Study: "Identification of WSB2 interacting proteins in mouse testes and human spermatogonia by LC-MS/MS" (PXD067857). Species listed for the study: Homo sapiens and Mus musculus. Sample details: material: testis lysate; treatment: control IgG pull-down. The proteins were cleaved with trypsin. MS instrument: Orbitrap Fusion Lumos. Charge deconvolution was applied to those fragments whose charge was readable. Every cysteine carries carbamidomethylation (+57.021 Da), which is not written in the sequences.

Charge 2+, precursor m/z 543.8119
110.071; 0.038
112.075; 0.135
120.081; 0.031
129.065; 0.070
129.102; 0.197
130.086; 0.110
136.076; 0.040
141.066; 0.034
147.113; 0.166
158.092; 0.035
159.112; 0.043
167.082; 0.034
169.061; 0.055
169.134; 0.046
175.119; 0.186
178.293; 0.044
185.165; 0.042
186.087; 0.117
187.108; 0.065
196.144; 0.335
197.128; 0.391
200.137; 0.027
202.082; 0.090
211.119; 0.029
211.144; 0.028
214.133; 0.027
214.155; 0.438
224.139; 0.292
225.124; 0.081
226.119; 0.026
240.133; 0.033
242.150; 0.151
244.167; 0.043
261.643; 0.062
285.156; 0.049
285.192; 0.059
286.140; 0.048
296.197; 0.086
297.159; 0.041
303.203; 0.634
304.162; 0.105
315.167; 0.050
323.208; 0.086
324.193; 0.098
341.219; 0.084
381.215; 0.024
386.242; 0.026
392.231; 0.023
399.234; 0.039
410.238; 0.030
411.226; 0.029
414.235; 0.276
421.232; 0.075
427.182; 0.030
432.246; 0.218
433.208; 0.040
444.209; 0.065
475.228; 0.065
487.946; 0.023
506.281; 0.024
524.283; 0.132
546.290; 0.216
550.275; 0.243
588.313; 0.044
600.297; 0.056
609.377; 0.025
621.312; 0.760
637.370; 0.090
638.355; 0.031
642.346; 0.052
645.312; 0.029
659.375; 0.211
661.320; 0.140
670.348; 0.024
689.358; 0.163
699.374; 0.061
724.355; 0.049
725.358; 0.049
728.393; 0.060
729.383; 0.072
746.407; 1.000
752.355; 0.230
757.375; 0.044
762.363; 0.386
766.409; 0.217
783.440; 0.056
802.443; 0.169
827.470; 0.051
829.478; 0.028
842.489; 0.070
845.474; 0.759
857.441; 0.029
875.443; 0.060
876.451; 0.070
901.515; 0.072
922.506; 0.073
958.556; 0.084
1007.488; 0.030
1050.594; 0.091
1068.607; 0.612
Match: QLVSNLEK[Formyl]K
Certainty: toss-up
Other contenders: QIVSNLEK[Formyl]K - toss-up
The I/L forms fit the peaks equally well.
Observed mass: 1085.609 Da
Fragment ions for the first candidate:
  746.407 y6
  845.474 y7
  303.203 y2
  214.155 a2
  224.139 b2-H2O
  414.235 y3-H2O
  432.246 y3
  766.409 b7-H2O
  659.375 y5
  129.102 y1-H2O
  147.113 y1
  242.150 b2
  524.283 b5-H2O
  130.086 y1-NH3
  324.193 b3-NH3
  637.370 b6-H2O
  202.082 internal SN
  323.208 b3-H2O
  958.556 y8
  341.219 b3
  225.124 b2-NH3
  922.506 b8-H2O
  729.383 y6-NH3
  444.209 internal SNLE
  187.108 internal VS
  728.393 y6-H2O
  285.192 y2-H2O
  642.346 y5-NH3
  827.470 y7-H2O
  315.167 internal SNL
  286.140 internal EK[Formyl]
  159.112 internal VS-CO
  638.355 b6-NH3
  410.238 b4-H2O
  411.226 b4-NH3